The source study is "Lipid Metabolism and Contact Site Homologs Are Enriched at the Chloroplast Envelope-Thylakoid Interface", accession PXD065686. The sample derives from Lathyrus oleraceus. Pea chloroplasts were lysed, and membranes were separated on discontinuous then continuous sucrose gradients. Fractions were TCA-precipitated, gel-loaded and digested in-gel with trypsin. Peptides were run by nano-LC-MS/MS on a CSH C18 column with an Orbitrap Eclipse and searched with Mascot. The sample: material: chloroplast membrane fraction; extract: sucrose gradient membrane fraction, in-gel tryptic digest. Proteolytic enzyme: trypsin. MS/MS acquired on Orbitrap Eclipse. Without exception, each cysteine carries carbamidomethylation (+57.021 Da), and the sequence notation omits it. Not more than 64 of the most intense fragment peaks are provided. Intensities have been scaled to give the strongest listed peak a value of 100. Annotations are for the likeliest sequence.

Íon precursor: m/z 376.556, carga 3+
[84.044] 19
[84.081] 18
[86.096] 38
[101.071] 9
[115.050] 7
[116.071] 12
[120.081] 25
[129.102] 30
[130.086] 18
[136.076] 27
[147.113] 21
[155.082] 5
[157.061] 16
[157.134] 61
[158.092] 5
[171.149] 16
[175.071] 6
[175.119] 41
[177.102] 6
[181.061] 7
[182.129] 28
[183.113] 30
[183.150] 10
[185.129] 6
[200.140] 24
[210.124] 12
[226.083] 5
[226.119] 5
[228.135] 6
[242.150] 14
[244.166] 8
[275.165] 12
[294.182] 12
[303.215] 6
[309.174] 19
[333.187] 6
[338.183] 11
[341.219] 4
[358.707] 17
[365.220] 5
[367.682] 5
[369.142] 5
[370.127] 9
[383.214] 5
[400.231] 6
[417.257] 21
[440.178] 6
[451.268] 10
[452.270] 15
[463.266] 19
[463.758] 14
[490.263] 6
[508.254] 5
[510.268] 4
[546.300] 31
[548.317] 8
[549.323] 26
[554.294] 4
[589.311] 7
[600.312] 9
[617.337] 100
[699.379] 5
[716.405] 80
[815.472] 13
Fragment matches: 175.12 [y1]; 303.22 [y2]; 417.26 [y3]; 546.30 [y4]; 617.34 [y5]; 309.17 [y5^2]; 716.41 [y6]; 358.71 [y6^2]; 815.47 [y7]; 185.13 [b2]; 158.09 [y1-NH3]; 400.23 [y3-NH3]; 600.31 [y5-NH3]; 699.38 [y6-NH3]; 463.27 [y8-H2O^2]; 463.76 [y8-NH3^2]; 157.13 [a2]; 200.14 [internal-QV-CO]; 228.14 [internal-QV]; 242.15 [internal-LQ]; 341.22 [internal-LQV]; 84.04 [imm E-H2O]; 84.08 [imm K-NH3]; 86.10 [imm L/I]; 101.07 [imm Q]
Best hit: ALQVVAENKR - 0.99
Formula: C48H86N16O15; Calculated mass: 1126.6459 Da; Bonds covered: 8 of 9; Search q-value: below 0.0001; Protein match: Uncharacterized protein (KIW84_041391, A0A9D5AL90); Species: Pisum sativum; Residues the ladder does not order: A1-L2